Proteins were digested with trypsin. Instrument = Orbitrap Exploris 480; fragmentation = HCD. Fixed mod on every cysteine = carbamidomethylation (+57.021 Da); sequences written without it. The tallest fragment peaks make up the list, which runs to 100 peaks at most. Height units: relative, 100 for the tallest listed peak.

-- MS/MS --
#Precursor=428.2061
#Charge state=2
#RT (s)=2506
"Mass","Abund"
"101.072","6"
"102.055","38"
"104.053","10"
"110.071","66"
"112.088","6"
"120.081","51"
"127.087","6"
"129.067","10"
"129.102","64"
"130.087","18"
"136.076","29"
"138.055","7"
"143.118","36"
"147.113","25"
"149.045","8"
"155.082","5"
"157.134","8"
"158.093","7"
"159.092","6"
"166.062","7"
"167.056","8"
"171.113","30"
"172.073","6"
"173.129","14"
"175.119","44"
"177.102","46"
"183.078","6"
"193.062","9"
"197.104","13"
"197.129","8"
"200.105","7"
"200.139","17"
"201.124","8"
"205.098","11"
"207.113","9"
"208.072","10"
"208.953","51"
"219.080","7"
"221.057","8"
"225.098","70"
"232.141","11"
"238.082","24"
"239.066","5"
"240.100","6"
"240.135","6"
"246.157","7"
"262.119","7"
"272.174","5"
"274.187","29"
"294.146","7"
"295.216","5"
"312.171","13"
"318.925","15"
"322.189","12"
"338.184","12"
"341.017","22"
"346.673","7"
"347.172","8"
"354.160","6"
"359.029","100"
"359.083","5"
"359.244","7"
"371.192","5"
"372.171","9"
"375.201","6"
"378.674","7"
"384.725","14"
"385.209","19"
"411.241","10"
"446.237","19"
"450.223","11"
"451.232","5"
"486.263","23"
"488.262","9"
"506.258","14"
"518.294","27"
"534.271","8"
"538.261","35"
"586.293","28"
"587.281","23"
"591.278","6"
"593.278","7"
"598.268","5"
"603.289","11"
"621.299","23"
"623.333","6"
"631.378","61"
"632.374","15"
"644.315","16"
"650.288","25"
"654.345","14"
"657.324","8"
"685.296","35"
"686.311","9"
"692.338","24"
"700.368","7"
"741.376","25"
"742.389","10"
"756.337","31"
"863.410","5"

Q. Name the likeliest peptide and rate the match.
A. VAM(+15.99)SEFR
Confidence: high, 99%

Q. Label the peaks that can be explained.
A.
m/z 102.055: imm. E
m/z 104.053: imm. M
m/z 112.088: imm. R-NH3
m/z 120.081: imm. F
m/z 143.118: a2
m/z 158.093: y1-NH3
m/z 171.113: b2
m/z 175.119: y1
m/z 322.189: y2
m/z 346.673: y6-CH4SO++
m/z 378.674: y6++
m/z 451.232: y3
m/z 538.261: y4
m/z 621.299: y5-CH4SO
m/z 685.296: y5
m/z 692.338: y6-CH4SO
m/z 756.337: y6

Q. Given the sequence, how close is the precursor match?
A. Calculated m/z: 428.2051; error: +2.3 ppm.

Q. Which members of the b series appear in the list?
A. b2.

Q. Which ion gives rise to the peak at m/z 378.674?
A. mz=378.674; ion=y6++; description=the last 6 residues (AMSEFR), charge 2+